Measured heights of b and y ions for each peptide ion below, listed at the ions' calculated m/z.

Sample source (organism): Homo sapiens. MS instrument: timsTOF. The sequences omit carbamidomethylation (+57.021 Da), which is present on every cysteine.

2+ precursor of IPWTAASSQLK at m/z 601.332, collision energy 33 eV
805.441 Th / 100.0 "y8"
991.521 Th / 59.2 "y9"
633.357 Th / 41.1 "y6"
704.394 Th / 32.7 "y7"
562.320 Th / 23.3 "y5"
397.223 Th / 19.5 "b3"
388.255 Th / 17.7 "y3"
1088.573 Th / 16.2 "y10"
727.377 Th / 10.2 "b7"
498.271 Th / 9.9 "b4"
260.197 Th / 9.6 "y2"
1055.552 Th / 8.3 "b10"
569.308 Th / 7.4 "b5"
475.287 Th / 6.9 "y4"
942.468 Th / 6.5 "b9"
814.409 Th / 6.1 "b8"
211.144 Th / 5.9 "b2"
640.345 Th / 5.4 "b6"

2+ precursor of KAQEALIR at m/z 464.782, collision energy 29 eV
472.324 Th / 100.0 "y4"
800.462 Th / 86.2 "y7"
601.367 Th / 64.7 "y5"
729.425 Th / 62.9 "y6"
641.362 Th / 37.9 "b6"
401.287 Th / 36.6 "y3"
754.446 Th / 33.9 "b7"
457.241 Th / 31.7 "b4"
528.278 Th / 29.0 "b5"
288.203 Th / 26.3 "y2"

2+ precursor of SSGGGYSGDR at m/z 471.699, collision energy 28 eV
768.327 Th / 100.0 "y8"
434.199 Th / 77.0 "y4"
711.306 Th / 66.9 "y7"
597.263 Th / 49.9 "y5"
347.167 Th / 32.0 "y3"
346.136 Th / 27.3 "b5"
654.284 Th / 18.5 "y6"
290.146 Th / 11.8 "y2"
653.253 Th / 9.2 "b8"
509.199 Th / 9.0 "b6"
855.359 Th / 2.0 "y9"

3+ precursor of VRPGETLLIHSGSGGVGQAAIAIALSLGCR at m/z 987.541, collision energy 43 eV
505.255 Th / 100.0 "y4"
731.394 Th / 68.8 "b15(2+)"
490.300 Th / 62.0 "b9(2+)"
392.171 Th / 49.8 "y3"
1036.566 Th / 44.9 "b22(2+)"
922.986 Th / 39.5 "y20(2+)"
1400.768 Th / 36.1 "y14"
674.373 Th / 35.6 "b13(2+)"
866.509 Th / 35.6 "b8"
908.987 Th / 34.6 "b19(2+)"
1093.108 Th / 34.2 "b23(2+)"
1343.746 Th / 33.7 "y13"
780.928 Th / 32.2 "b16(2+)"
1073.614 Th / 31.7 "y10"
1116.652 Th / 31.7 "b10"
809.439 Th / 29.3 "b17(2+)"
873.468 Th / 29.3 "b18(2+)"
944.505 Th / 29.3 "b20(2+)"
960.530 Th / 28.3 "y9"
1144.651 Th / 27.3 "y11"
1128.627 Th / 26.8 "b24(2+)"
753.425 Th / 25.9 "b7"
592.287 Th / 24.9 "y5"
991.515 Th / 24.4 "y21(2+)"
1353.224 Th / 22.9 "y28(2+)"
702.883 Th / 20.5 "b14(2+)"
1228.685 Th / 20.0 "b26(2+)"
776.408 Th / 18.5 "y7"
889.492 Th / 18.5 "y8"
979.594 Th / 18.1 "b9"
1185.169 Th / 14.6 "b25(2+)"
705.371 Th / 14.1 "y6"
1001.047 Th / 13.2 "b21(2+)"
640.341 Th / 4.4 "b6"

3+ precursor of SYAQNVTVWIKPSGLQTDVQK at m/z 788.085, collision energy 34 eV
850.473 Th / 100.0 "y15(2+)"
1056.576 Th / 90.6 "y19(2+)"
564.241 Th / 86.9 "b5"
900.007 Th / 66.0 "y16(2+)"
600.833 Th / 53.4 "y11(2+)"
450.198 Th / 52.3 "b4"
799.949 Th / 48.7 "y14(2+)"
1021.057 Th / 41.9 "y18(2+)"
750.414 Th / 40.8 "y13(2+)"
251.103 Th / 39.8 "b2"
536.785 Th / 35.6 "y10(2+)"
718.373 Th / 34.5 "y6"
663.310 Th / 32.5 "b6"
275.171 Th / 31.9 "y2"
322.140 Th / 28.3 "b3"
1072.563 Th / 23.6 "y10"
590.314 Th / 21.5 "y5"
1138.108 Th / 17.8 "y20(2+)"
1200.658 Th / 17.3 "y11"
863.426 Th / 15.7 "b8"
957.028 Th / 13.1 "y17(2+)"
1049.505 Th / 9.4 "b9"

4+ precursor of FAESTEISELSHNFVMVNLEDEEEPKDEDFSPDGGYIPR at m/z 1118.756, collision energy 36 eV
437.725 Th / 100.0 "y8(2+)"
1276.059 Th / 80.4 "y22(2+)"
272.172 Th / 73.2 "y2"
1194.552 Th / 69.6 "b11"
1040.461 Th / 54.4 "y18(2+)"
846.399 Th / 49.1 "b15(2+)"
846.897 Th / 49.1 "y15(2+)"
874.442 Th / 30.3 "y8"
911.919 Th / 11.6 "b16(2+)"

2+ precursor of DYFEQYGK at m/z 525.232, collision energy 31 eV
771.367 Th / 100.0 "y6"
367.198 Th / 42.3 "y3"
624.299 Th / 37.7 "y5"
495.256 Th / 33.0 "y4"
426.166 Th / 21.4 "b3"
204.134 Th / 16.6 "y2"
555.209 Th / 15.8 "b4"
846.330 Th / 13.5 "b6"
279.098 Th / 11.9 "b2"
683.267 Th / 5.4 "b5"

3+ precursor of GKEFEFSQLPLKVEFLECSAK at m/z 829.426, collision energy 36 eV
948.500 Th / 100.0 "y16(2+)"
890.469 Th / 78.2 "b15(2+)"
315.166 Th / 75.2 "b3"
947.011 Th / 74.4 "b16(2+)"
1210.614 Th / 70.7 "y10"
1066.520 Th / 68.4 "b9"
541.763 Th / 67.7 "y9(2+)"
594.255 Th / 67.7 "y5"
1086.556 Th / 67.7 "y18(2+)"
1276.657 Th / 63.9 "b11"
752.414 Th / 62.4 "b13(2+)"
710.879 Th / 59.4 "y12(2+)"
465.213 Th / 52.6 "y4"
605.810 Th / 51.1 "y10(2+)"
825.378 Th / 50.4 "b7"
638.832 Th / 45.1 "b11(2+)"
816.935 Th / 44.4 "b14(2+)"
1151.077 Th / 39.8 "y19(2+)"
1013.022 Th / 38.4 "y17(2+)"
462.235 Th / 37.6 "b4"
874.966 Th / 37.6 "y15(2+)"
854.408 Th / 36.8 "y7"
591.277 Th / 32.3 "b5"
983.450 Th / 14.3 "y8"
831.450 Th / 13.5 "y14(2+)"

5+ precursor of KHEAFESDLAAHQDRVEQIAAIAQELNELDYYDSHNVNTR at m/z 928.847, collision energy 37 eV
692.300 Th / 100.0 "y11(2+)"
390.210 Th / 77.0 "y3"
740.380 Th / 73.8 "y6"
1105.502 Th / 62.8 "y9"
982.466 Th / 47.6 "b17(2+)"
870.385 Th / 44.5 "y14(2+)"
564.770 Th / 40.3 "b10(2+)"
926.927 Th / 40.3 "y15(2+)"
748.842 Th / 38.7 "y12(2+)"
1230.617 Th / 36.6 "b22(2+)"
991.448 Th / 36.1 "y16(2+)"
266.161 Th / 35.6 "b2"
1174.075 Th / 33.0 "b21(2+)"
813.363 Th / 31.9 "y13(2+)"
1183.056 Th / 31.9 "y20(2+)"
1266.135 Th / 30.4 "b23(2+)"
1147.538 Th / 29.3 "y19(2+)"
829.384 Th / 27.2 "b7"
668.818 Th / 26.7 "b12(2+)"
827.412 Th / 23.6 "y7"
1268.565 Th / 22.5 "y10"
1055.477 Th / 17.8 "y17(2+)"
603.321 Th / 16.7 "y5"
1138.556 Th / 14.1 "b20(2+)"
613.309 Th / 11.0 "b5"
1090.996 Th / 5.8 "y18(2+)"

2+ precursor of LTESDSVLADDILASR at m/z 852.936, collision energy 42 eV
973.531 Th / 100.0 "y9"
845.425 Th / 83.2 "b8"
860.447 Th / 58.4 "y8"
674.383 Th / 53.3 "y6"
633.273 Th / 50.3 "b6"
1159.632 Th / 47.4 "y11"
732.341 Th / 42.3 "b7"
789.410 Th / 40.9 "y7"
1072.600 Th / 35.8 "y10"
546.241 Th / 31.4 "b5"

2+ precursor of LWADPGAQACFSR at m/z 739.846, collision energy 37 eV
486.235 Th / 100.0 "b4"
569.250 Th / 47.5 "y4"
993.457 Th / 41.5 "y9"
640.287 Th / 40.7 "y5"
839.383 Th / 37.3 "y7"
640.309 Th / 36.5 "b6"
1108.484 Th / 31.3 "y10"
1179.521 Th / 29.7 "y11"
300.171 Th / 24.6 "b2"
768.346 Th / 16.9 "y6"